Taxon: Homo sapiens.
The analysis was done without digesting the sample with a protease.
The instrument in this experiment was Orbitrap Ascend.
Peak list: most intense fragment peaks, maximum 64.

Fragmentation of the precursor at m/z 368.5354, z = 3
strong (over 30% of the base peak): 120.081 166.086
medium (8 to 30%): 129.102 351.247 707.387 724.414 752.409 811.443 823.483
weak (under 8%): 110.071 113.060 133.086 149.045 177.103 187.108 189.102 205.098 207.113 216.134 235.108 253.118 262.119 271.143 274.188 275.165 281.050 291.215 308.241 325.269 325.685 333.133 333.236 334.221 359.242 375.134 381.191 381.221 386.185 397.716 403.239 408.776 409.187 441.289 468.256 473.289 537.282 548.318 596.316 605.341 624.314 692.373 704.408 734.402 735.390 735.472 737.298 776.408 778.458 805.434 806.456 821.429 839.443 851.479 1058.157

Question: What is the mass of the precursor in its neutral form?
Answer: Take the m/z, subtract 1.00728, multiply what remains by 3, and you get 1102.584 Da.

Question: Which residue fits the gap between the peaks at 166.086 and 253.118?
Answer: gap=87.032; residue=serine (S); residue mass=87.032

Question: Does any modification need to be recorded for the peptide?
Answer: No, none to report.

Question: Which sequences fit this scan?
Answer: KSKGFGFVSF
ID confidence: 0.99
Alternative assignments: n/a

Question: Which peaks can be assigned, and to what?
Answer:
120.081: imm. F
166.086: y1
752.409: b7
724.414: a7
823.483: a8
177.103: internal-GF-CO
253.118: y2
605.341: b6
235.108: y2-H2O
216.134: b2
205.098: internal-GF
409.187: internal-GFGF
851.479: b8
187.108: internal-VS
548.318: b5
734.402: b7-H2O
262.119: internal-GFG